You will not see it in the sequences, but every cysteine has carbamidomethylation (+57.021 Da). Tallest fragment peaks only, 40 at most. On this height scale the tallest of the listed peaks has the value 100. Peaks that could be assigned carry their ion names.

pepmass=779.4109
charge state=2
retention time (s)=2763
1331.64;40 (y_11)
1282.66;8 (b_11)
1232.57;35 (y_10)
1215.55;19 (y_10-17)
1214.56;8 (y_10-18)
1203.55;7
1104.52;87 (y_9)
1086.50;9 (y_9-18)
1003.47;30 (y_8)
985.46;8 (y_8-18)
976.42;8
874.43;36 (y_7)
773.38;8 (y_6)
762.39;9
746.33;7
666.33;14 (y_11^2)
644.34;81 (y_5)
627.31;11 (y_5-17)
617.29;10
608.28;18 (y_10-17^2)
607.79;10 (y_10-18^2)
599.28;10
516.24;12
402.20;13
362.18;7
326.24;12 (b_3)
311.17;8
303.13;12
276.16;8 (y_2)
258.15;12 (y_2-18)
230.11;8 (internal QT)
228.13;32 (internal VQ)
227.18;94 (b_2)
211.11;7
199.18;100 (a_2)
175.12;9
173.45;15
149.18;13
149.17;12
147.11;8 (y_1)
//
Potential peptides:
- LIVQTETEPRDEK, 99%
Precursor mass error: +1.7 ppm | Explained intensity: 82% | Protein's organism: Fusobacterium nucleatum

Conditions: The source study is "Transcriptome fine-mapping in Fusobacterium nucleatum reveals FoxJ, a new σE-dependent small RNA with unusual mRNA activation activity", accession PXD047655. The sample comes from Fusobacterium nucleatum subsp. nucleatum ATCC 23726. The sample: strain: ATCC 23726; material: cells; genome: NZ_CP028109.1. Digested with trypsin. How were the spectra acquired? On Orbitrap Fusion, using HCD.